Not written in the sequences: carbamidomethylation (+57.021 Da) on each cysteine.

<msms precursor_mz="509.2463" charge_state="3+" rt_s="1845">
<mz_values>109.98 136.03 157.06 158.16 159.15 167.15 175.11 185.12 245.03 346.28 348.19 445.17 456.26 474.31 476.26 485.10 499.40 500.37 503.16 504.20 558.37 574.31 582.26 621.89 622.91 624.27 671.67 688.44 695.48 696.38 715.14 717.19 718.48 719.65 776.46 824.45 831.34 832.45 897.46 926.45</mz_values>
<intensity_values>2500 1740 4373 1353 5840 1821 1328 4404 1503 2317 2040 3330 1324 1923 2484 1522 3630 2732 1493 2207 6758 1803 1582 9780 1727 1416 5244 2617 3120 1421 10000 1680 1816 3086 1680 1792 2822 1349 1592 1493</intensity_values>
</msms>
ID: PSVSDDTEHLVNGR
Match confidence: near certain
Modified residues: none
Chemical formula: C62H100N20O25
Calculated monoisotopic mass: 1524.7168 Da
Neutral mass: 1524.717 Da
Stretches of unproven order: S4-T7, N12-G13
What each peak is: 109.98 (imm H) | 157.06 (a2 or y1-H2O) | 167.15 (b2-H2O) | 175.11 (y1) | 185.12 (b2) | 346.28 (y3) | 445.17 (y4) | 485.10 (b9^2+) | 558.37 (y5) | 621.89 (y11^2+) | 671.67 (y12^2+) | 695.48 (y6) | 696.38 (y6 iso1) | 715.14 (y13^2+) | 824.45 (y7) | 831.34 (b8) | 832.45 (b8 iso1)

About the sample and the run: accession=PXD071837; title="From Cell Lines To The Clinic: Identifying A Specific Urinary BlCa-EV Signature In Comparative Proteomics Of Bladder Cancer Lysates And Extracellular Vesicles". Origin (species): Homo sapiens. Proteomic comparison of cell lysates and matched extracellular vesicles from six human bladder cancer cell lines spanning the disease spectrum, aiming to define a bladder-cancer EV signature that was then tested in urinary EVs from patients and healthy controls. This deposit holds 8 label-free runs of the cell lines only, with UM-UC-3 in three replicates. The protease used was trypsin. Instrument: Orbitrap Eclipse; fragmentation: HCD. Low-resolution MS/MS; allow 0.5 m/z on fragment masses.